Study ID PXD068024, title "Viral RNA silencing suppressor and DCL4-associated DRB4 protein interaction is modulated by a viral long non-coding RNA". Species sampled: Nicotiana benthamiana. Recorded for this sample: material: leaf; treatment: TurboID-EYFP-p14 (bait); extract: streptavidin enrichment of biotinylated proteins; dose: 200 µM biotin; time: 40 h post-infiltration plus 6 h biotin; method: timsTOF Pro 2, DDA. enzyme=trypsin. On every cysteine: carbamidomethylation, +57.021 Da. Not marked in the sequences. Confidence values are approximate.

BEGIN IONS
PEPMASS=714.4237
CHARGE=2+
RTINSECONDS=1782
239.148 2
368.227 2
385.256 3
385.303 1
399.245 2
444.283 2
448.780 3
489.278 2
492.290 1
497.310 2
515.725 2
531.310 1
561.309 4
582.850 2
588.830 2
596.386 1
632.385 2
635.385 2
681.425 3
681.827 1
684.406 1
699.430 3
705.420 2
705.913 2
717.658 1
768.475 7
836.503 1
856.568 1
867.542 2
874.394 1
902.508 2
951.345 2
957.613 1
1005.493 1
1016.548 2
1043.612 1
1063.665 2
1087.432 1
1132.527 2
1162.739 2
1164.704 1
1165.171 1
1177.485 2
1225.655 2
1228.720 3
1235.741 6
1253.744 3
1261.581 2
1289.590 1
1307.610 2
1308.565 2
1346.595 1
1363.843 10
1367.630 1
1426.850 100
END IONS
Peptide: KATLM(+15.99)VGNVLPLR 0.90
PTMs: oxidation on M5
Chemical formula: C63H114N18O17S
Theoretical neutral mass: 1426.8330 Da
Bond coverage: 5 of 12
Measured neutral mass: 1426.833 Da
Peak identities: 368.227 is y3-NH3+, 385.256 is y3+, 497.310 is b5-CH4SO+, 561.309 is b5+, 705.420 is prec-H2O++, 705.913 is prec-NH3++, 768.475 is y7+, 867.542 is y8+, 1043.612 is b10+, 1063.665 is y10-CH4SO+, 1228.720 is y11+, 1235.741 is b12-H2O+, 1253.744 is b12+